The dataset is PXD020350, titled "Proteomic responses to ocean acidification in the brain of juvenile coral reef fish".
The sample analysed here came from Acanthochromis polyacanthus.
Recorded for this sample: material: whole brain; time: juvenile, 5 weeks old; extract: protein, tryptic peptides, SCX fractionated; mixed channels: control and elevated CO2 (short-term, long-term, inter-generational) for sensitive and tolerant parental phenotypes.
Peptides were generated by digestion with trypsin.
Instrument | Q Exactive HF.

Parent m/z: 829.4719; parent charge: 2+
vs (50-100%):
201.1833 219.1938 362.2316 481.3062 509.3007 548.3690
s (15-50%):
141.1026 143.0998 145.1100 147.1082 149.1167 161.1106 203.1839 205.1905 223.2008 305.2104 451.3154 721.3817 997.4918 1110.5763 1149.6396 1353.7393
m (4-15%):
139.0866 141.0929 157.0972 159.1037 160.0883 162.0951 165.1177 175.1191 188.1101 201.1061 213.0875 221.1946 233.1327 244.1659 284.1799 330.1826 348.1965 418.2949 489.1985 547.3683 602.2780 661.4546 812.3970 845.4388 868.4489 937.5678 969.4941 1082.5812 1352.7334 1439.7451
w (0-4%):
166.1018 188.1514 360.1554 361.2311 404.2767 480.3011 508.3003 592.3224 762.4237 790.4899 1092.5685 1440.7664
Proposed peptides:
1) [iTRAQ8plex]-GFPDFELPK[iTRAQ8plex] | firm
Monoisotopic mass: 1656.9337 Da
Bond coverage: 7 of 8
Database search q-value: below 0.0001
Protein match: Microtubule-associated protein 1Ab (A0A3Q1EYE7)
Residues: 1106-1114
Species: Acanthochromis polyacanthus
Neutral mass: 1656.929 Da
Stretches of unproven order: P3-D4
Peak annotations: 213.0875 [internal PD], 305.2104 [intact tag], 360.1554 [internal FPD], 362.2316 [b1+], 451.3154 [y1+], 481.3062 [a2+], 489.1985 [internal PDFE], 509.3007 [b2+], 548.3690 [y2+], 602.2780 [internal PDFEL], 661.4546 [y3+], 721.3817 [b4+], 790.4899 [y4+], 868.4489 [b5+], 937.5678 [y5+], 969.4941 [a6+], 997.4918 [b6+], 1082.5812 [a7+], 1092.5685 [b7-H2O+], 1110.5763 [b7+], 1149.6396 [y7+]